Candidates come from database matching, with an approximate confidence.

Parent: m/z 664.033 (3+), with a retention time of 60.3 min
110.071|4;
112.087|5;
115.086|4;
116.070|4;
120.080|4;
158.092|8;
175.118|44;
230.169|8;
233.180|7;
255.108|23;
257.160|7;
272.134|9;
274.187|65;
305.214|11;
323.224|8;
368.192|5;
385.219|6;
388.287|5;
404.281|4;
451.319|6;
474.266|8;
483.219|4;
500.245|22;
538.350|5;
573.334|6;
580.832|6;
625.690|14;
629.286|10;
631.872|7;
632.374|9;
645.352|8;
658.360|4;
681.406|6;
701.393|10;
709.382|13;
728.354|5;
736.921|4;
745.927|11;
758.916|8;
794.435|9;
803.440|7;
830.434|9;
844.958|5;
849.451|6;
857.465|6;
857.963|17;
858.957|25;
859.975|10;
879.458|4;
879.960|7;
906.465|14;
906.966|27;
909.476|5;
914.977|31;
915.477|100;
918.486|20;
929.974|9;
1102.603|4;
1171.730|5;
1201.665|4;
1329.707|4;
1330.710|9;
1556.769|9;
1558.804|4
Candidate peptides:
1. DRLDEVK(tmtpro)EQVAEVR - 0.99
Modified residues: a TMTpro tag on K7
Elemental formula: C78[13C]7H145N23[15N]2O29
Calculated monoisotopic mass: 1989.0816 Da
Explained intensity: 53%
Cleavages seen: 13 of 13
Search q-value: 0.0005
Species: Homo sapiens
Residues whose order the peaks leave open: none
Explained peaks: imm R-NH3 = 112.087, y1-NH3 = 158.092, y1 = 175.118, b2-NH3 = 255.108, y2-NH3 = 257.160, b2 = 272.134, y2 = 274.187, whole tag = 305.214, b3-NH3 = 368.192, b3 = 385.219, y4 = 474.266, b4-NH3 = 483.219, b4 = 500.245, y5 = 573.334, b7^2 = 580.832, y13^3 = 625.690, b5 = 629.286, y8^2 = 631.872, y8^2 iso1 = 632.374, b8^2 = 645.352, parent-NH3^3 = 658.360, y9^2 = 681.406, y6 = 701.393, b9^2 = 709.382, b6 = 728.354, y10-H2O^2 = 736.921, y10^2 = 745.927, b10^2 = 758.916, b11^2 = 794.435, y11^2 = 803.440, y7 = 830.434, b12^2 = 858.957, y12^2 = 859.975

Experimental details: Organism of origin: Homo sapiens. Proteins were digested with trypsin. Instrument used: Orbitrap Exploris 480. Fragmentation used: HCD.